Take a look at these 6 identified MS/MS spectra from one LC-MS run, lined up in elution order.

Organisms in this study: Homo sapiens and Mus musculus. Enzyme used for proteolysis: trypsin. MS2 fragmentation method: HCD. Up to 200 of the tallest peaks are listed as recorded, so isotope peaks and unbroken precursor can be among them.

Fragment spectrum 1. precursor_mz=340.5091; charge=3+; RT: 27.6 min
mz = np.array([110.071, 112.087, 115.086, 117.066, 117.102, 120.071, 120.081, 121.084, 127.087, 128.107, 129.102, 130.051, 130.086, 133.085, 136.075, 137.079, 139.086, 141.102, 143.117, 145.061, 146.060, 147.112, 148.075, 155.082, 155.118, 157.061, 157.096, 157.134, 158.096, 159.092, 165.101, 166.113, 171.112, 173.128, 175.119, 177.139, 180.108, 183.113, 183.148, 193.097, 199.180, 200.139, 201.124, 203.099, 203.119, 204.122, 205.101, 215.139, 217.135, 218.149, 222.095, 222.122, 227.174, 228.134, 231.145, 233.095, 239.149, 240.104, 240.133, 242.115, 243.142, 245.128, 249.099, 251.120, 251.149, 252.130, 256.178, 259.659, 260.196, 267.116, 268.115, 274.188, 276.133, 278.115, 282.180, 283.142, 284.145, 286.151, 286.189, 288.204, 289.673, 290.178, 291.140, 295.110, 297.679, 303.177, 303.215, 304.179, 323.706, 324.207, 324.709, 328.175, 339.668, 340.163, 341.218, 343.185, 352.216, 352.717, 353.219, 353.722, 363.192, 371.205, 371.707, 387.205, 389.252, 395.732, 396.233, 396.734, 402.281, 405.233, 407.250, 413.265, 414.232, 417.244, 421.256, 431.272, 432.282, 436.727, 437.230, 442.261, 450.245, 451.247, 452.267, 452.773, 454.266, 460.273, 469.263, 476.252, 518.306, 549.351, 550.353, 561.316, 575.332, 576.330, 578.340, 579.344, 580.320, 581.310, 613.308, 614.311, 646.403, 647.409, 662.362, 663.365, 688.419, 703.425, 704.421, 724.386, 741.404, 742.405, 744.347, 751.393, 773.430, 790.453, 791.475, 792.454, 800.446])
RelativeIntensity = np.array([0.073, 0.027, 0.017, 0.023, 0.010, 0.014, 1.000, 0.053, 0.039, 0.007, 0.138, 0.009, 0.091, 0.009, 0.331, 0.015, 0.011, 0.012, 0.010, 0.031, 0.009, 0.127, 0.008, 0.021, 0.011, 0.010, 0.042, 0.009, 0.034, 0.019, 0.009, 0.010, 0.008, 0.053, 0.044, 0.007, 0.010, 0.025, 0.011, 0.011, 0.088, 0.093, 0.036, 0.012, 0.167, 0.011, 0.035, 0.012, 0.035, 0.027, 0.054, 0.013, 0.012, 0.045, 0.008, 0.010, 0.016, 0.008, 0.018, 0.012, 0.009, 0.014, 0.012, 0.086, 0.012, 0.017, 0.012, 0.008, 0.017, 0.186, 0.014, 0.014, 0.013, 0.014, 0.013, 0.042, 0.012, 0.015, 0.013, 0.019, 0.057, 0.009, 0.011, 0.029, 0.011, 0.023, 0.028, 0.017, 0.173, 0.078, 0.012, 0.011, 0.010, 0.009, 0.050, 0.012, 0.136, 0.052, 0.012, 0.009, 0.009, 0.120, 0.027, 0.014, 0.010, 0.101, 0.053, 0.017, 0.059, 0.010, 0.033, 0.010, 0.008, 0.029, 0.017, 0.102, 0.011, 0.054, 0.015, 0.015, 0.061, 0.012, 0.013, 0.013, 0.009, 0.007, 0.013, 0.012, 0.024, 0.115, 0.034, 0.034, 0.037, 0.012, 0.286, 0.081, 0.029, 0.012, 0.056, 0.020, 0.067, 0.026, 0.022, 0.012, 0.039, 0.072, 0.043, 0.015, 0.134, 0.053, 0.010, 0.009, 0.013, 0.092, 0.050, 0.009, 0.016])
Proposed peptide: FMYFQRK 99%
Molecular formula: C49H70N12O10S | Precursor error: -0.4 ppm
Fragment assignments: imm F = 120.081, imm Y = 136.075, y4 = 578.340, internal MY-CO = 267.116, y1-H2O = 129.102, y5 = 741.404, y1 = 147.112, y5(2+) = 371.205, y3 = 431.272, y1-NH3 = 130.086, a2 = 251.120, y4 M+1 = 579.344, y4(2+) = 289.673, y6(2+) = 436.727, y5 M+1 = 742.405, imm F M+1 = 121.084, y4-NH3 = 561.316, internal MY = 295.110, y2 = 303.215, y5(2+) M+1 = 371.707, imm R-NH3 = 112.087, y6(2+) M+1 = 437.230, imm Y M+1 = 137.079, internal FQ = 276.133, y2-NH3 = 286.189, y3-H2O = 413.265, y4(2+) M+1 = 290.178

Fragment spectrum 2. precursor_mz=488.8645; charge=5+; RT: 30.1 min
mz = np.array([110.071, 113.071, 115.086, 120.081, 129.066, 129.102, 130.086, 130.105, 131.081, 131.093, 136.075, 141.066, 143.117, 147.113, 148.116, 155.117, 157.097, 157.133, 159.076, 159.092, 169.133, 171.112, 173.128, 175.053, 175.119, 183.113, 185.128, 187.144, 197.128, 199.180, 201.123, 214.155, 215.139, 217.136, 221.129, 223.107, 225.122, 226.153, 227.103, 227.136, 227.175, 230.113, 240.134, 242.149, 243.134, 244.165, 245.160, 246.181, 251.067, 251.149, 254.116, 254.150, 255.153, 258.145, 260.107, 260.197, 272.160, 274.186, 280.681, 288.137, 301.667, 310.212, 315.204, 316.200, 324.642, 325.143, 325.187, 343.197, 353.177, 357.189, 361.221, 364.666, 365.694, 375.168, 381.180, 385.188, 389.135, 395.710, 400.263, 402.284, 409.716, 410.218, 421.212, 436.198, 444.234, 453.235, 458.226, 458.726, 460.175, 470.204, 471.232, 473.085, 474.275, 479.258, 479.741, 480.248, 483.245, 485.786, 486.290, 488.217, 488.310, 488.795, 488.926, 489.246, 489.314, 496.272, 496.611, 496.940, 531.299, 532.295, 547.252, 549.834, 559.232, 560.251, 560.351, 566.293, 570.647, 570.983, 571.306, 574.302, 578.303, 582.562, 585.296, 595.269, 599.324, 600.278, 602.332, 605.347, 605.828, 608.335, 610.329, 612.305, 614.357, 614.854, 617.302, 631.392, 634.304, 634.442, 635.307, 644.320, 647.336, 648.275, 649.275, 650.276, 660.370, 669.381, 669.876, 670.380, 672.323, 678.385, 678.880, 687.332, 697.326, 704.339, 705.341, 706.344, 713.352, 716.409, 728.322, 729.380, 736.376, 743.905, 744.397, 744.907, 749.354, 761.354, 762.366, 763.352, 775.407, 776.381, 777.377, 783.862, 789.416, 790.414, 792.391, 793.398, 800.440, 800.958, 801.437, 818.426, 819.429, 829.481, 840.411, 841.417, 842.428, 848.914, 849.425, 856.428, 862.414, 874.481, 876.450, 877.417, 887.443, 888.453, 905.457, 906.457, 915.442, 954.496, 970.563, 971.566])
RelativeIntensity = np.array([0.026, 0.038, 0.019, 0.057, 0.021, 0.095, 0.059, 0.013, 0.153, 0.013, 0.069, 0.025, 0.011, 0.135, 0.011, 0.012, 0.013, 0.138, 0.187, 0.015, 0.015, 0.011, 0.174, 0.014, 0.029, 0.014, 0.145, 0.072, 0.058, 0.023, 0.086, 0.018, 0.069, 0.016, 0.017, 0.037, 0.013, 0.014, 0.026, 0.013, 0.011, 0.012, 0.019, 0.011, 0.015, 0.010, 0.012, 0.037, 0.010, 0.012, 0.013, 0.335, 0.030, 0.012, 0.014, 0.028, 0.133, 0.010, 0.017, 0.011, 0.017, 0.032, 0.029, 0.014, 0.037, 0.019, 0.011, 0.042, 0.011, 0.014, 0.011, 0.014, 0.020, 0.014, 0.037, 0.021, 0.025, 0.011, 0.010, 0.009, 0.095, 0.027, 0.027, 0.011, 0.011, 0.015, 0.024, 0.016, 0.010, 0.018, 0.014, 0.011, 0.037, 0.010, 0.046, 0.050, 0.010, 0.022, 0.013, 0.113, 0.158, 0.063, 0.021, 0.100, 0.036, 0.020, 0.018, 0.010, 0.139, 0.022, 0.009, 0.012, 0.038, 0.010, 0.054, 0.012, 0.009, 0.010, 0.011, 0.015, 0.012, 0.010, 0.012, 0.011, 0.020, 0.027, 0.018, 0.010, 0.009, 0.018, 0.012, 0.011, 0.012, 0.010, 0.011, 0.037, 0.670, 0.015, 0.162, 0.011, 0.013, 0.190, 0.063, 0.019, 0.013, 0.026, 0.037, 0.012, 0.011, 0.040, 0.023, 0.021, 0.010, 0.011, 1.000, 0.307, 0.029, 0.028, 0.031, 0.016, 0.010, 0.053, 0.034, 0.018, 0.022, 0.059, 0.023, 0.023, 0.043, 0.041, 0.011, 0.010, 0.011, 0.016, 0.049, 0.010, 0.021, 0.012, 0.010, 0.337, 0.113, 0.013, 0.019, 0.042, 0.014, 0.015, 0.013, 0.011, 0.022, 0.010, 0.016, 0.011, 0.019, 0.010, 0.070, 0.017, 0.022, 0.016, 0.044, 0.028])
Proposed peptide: IEREGQQLMQEKPELAASVRK 90%
Molecular formula: C103H178N32O34S | Precursor error: -1.7 ppm
Fragment assignments: y1 = 147.113, y1-H2O = 129.102, b15(2+) = 905.457, a2 = 215.139, y1-NH3 = 130.086, y5 = 560.351, y13(2+) = 743.905, y9 = 970.563, b7 = 841.417, y12(2+) = 678.385, y12-NH3(2+) = 669.876, y6 = 631.392, b6 = 713.352, y9 M+1 = 971.566, b7(2+) = 421.212, y12-H2O(2+) = 669.381, y9(2+) = 485.786, y14(2+) = 800.440, y13(3+) = 496.272, b14-NH3(2+) = 840.411, y13(3+) M+1 = 496.611, y5(2+) = 280.681, b8 = 954.496, b14(2+) = 848.914, b2 = 243.134, y6(2+) = 316.200, y1-H2O M+1 = 130.105, y9(2+) M+1 = 486.290, b2-H2O = 225.122, y12-NH3(2+) M+1 = 670.380, y10(2+) = 549.834, y4(2+) = 245.160, b5 = 585.296, y11(2+) = 614.357, y1 M+1 = 148.116, y11(2+) M+1 = 614.854, y11-H2O(2+) = 605.347, y3 = 402.284

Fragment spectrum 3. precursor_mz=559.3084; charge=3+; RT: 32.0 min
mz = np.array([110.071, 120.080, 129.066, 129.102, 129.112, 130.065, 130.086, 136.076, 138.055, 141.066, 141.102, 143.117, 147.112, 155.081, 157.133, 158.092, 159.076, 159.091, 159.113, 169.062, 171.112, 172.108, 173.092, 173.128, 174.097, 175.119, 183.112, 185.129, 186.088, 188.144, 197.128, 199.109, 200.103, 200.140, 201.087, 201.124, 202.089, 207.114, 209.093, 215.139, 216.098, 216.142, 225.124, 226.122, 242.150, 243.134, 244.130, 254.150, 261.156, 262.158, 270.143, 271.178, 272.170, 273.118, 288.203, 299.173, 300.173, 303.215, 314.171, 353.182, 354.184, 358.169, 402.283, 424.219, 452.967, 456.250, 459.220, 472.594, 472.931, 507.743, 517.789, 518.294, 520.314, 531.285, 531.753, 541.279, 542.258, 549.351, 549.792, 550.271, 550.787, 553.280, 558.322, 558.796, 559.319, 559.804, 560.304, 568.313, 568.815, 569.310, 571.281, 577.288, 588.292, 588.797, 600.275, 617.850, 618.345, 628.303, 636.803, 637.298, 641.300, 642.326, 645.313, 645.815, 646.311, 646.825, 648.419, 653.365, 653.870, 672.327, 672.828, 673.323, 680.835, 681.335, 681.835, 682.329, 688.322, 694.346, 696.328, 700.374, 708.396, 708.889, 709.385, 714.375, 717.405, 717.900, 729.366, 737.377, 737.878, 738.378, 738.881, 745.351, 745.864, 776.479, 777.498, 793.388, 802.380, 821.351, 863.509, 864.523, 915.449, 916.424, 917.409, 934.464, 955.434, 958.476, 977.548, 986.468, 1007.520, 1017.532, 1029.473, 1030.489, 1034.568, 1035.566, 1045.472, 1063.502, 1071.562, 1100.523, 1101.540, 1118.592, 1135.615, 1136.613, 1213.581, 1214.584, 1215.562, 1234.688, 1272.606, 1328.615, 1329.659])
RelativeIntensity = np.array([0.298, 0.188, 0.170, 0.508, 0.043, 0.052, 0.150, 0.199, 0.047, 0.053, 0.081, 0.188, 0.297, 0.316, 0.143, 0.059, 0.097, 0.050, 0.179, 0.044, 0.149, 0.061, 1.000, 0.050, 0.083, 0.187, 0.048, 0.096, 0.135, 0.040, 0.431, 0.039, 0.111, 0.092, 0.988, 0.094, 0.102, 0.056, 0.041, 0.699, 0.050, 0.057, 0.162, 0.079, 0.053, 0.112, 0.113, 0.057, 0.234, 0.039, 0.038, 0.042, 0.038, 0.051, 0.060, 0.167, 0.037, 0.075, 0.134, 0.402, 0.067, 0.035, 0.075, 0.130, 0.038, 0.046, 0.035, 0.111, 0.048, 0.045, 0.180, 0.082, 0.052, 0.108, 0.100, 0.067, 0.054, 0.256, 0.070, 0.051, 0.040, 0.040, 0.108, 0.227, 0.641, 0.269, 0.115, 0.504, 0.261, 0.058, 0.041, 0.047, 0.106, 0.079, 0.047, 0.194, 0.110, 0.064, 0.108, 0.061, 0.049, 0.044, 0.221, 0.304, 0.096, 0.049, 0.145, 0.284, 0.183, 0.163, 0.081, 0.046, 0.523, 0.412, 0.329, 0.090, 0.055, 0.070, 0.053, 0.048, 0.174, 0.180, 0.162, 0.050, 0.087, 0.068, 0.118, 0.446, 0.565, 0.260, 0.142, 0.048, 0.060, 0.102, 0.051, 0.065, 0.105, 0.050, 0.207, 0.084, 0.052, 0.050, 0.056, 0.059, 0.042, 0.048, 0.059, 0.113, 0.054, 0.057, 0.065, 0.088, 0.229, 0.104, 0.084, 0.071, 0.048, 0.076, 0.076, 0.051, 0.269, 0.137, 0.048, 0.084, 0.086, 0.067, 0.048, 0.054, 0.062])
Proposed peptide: EIQAVTGNSQVFVRK 99%
Molecular formula: C73H122N22O23 | Precursor error: -1.2 ppm
Fragment assignments: a2 = 215.139, y1-H2O = 129.102, y10(2+) = 568.313, b3-H2O = 353.182, y1 = 147.112, y12(2+) = 653.365, y10 = 1135.615, y10(2+) M+1 = 568.815, y4 = 549.351, y9 = 1034.568, y7 = 863.509, y11(2+) = 617.850, imm F = 120.080, y12(2+) M+1 = 653.870, y9(2+) = 517.789, y13-NH3(2+) = 708.889, y13-H2O(2+) = 708.396, internal QAV = 299.173, b2-H2O = 225.124, y13-NH3(2+) M+1 = 709.385, y1-NH3 = 130.086, y5 = 648.419, y10 M+1 = 1136.613, b4-H2O = 424.219, b2 = 243.134, y9 M+1 = 1035.566, y6 = 776.479, b7-NH3 = 682.329, y13(2+) = 717.405, y9(2+) M+1 = 518.294, y2 = 303.215, y3 = 402.283, b3-H2O M+1 = 354.184, y11 = 1234.688, y8 = 977.548, y9-NH3 = 1017.532, a2 M+1 = 216.142, internal TGN = 273.118, y10-NH3 = 1118.592, imm R = 129.112, internal QAV M+1 = 300.173

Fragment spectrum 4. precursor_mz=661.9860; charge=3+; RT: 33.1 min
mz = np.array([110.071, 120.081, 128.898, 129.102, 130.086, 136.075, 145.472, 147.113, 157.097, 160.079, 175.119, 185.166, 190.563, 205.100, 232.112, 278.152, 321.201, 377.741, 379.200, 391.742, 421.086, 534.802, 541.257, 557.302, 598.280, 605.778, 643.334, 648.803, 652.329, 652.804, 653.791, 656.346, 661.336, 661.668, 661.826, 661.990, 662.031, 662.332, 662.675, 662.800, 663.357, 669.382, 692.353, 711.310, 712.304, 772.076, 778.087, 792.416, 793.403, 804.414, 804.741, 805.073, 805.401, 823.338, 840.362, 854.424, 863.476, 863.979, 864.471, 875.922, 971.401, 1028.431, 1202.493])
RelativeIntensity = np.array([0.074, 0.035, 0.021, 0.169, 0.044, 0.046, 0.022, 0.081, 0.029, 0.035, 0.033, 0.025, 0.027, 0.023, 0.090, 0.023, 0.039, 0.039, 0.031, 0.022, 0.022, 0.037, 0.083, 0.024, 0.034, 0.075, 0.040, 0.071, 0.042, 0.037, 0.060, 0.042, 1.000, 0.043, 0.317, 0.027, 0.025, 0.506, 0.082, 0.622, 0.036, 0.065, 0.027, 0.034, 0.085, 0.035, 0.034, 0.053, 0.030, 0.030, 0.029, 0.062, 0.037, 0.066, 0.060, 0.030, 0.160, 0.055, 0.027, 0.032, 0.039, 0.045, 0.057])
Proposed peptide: KGRPMVISSGMQSMDTMK 99%
Molecular formula: C80H142N24O26S4 | Precursor error: -2.4 ppm
Fragment assignments: y1-H2O = 129.102, y6 = 712.304, y1 = 147.113, y7-NH3 = 823.338, b6 = 669.382, y7 = 840.362, y11 = 1202.493, y9 = 1028.431, y1-NH3 = 130.086, y8 = 971.401, y3 = 379.200, p(3+) = 661.990, y2 = 278.152, b7(2+) = 391.742

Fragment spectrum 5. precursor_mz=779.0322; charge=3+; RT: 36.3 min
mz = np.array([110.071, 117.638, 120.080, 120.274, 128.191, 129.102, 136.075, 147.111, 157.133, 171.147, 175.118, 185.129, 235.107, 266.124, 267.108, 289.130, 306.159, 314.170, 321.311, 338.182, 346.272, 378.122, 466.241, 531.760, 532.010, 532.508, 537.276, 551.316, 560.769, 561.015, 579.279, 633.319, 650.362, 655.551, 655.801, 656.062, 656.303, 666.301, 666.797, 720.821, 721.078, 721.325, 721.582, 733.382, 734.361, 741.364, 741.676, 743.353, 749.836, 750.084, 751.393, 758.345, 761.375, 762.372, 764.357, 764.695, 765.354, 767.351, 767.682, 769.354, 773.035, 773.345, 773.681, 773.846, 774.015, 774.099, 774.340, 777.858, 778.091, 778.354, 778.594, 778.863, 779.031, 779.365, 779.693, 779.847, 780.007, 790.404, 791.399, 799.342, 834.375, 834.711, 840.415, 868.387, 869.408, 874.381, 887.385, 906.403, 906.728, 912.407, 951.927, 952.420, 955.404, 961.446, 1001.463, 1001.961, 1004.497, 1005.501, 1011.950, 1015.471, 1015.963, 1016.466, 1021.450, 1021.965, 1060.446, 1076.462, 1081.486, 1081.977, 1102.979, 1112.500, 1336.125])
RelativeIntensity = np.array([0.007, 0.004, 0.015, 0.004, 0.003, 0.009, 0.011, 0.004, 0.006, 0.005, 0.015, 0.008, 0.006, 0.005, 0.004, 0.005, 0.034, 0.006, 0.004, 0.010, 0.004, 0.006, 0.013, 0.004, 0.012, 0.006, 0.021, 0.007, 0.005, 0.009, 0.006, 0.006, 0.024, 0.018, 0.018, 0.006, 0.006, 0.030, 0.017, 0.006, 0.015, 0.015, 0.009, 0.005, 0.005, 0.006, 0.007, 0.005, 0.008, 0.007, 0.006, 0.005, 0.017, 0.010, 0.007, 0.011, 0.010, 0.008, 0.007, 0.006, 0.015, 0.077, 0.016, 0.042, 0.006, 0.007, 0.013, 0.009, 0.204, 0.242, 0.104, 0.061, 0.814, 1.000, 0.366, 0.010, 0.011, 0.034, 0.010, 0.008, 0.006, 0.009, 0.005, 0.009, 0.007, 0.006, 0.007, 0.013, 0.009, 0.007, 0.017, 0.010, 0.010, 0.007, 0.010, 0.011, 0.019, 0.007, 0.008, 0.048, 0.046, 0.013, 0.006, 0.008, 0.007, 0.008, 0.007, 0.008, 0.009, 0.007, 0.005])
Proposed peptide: IYREIDVDRSGTMNSYEMR 90%
Molecular formula: C97H155N29O34S2 | Precursor error: +0.6 ppm
Fragment assignments: p(3+) M+1 = 779.365, p(3+) = 779.031, p(3+) M+2 = 779.693, y13(2+) = 773.345, b17(2+) = 1015.471, y13(2+) M+1 = 773.846, y2 = 306.159, b6 = 790.404, y11(2+) = 666.301, b8 = 1004.497, y11(2+) M+1 = 666.797, y16(2+) = 951.927, y1 = 175.118, p-H2O(3+) = 773.035, imm Y = 136.075, y16(2+) M+1 = 952.420, y18-NH3(2+) = 1102.979, y6 = 799.342, b15(2+) = 869.408, y15(2+) = 887.385, b8 M+1 = 1005.501, y17-NH3(2+) = 1021.450, y2-NH3 = 289.130

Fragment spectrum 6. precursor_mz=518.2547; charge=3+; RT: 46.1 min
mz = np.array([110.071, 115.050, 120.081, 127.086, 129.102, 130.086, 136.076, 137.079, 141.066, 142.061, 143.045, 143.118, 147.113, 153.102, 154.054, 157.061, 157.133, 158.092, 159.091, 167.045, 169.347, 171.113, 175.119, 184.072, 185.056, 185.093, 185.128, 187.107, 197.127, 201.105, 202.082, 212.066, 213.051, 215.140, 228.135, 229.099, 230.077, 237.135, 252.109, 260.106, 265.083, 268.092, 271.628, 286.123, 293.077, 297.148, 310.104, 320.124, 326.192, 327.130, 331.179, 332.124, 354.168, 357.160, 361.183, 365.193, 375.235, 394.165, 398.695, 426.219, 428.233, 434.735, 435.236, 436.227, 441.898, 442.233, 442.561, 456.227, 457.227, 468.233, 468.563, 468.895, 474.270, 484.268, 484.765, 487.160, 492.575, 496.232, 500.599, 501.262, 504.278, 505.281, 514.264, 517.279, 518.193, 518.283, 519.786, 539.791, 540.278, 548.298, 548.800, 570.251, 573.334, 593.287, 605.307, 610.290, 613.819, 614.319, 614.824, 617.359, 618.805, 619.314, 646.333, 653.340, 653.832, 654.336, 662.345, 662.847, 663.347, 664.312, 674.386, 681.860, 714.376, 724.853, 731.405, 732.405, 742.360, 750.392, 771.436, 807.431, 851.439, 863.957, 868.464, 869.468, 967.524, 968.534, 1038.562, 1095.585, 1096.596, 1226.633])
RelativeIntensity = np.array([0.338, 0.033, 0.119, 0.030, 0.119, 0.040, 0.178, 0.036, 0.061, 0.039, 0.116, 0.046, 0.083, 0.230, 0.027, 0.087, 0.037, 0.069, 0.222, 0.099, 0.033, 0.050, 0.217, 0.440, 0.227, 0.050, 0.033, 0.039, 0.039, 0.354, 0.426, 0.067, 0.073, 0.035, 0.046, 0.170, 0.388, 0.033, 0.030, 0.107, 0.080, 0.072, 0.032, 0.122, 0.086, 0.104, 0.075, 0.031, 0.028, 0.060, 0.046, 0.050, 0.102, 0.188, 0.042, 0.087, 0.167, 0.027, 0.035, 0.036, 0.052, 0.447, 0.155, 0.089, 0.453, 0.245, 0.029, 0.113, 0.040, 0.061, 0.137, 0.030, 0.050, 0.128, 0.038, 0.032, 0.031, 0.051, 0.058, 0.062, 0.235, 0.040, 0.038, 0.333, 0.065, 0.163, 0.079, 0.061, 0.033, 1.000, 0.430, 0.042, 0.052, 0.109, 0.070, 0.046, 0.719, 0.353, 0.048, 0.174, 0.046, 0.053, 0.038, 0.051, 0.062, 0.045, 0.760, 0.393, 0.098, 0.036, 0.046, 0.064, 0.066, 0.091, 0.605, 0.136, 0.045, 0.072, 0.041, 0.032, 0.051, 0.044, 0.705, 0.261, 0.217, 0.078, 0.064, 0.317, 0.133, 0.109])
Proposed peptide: NDPMGAVHNIESLR 99%
Molecular formula: C64H105N21O22S | Precursor error: -2.6 ppm
Fragment assignments: y10(2+) = 548.298, y12(2+) = 662.345, y11(2+) = 613.819, y7 = 868.464, y6 = 731.405, y12(3+) = 441.898, y7(2+) = 434.735, y10(2+) M+1 = 548.800, a2 = 202.082, y12(2+) M+1 = 662.847, b2 = 230.077, internal PM-CO = 201.105, y11(2+) M+1 = 614.319, imm H = 110.071, y10 = 1095.585, y7 M+1 = 869.468, y12(3+) M+1 = 442.233, y4 = 504.278, y8 = 967.524, y1 = 175.119, internal PMGA = 357.160, y5 = 617.359, internal PM = 229.099, y3 = 375.235, y7(2+) M+1 = 435.236, y6 M+1 = 732.405, y10 M+1 = 1096.596, y8(2+) = 484.268, internal PMG = 286.123, internal PMGAV = 456.227, y11 = 1226.633, internal PMGAVH = 593.287, internal MGA = 260.106, y12(2+) M+2 = 663.347, internal HNI = 365.193, y8 M+1 = 968.534, b3-NH3 = 310.104, b2-NH3 = 213.051, y11-NH3(2+) = 605.307, y1-NH3 = 158.092, b2-H2O = 212.066, y6-NH3 = 714.376, y9 = 1038.562, y12-NH3(2+) = 653.832, y10-NH3(2+) = 539.791, b3 = 327.130, y7-NH3 = 851.439, y12-H2O(2+) = 653.340, internal AV = 171.113, y11(2+) M+2 = 614.824, internal AV-CO = 143.118, internal NI = 228.135, y12-NH3(2+) M+1 = 654.336, y4 M+1 = 505.281, internal PMGAV M+1 = 457.227, y8(2+) M+1 = 484.765, y7-NH3(2+) = 426.219, internal VH = 237.135, internal HN = 252.109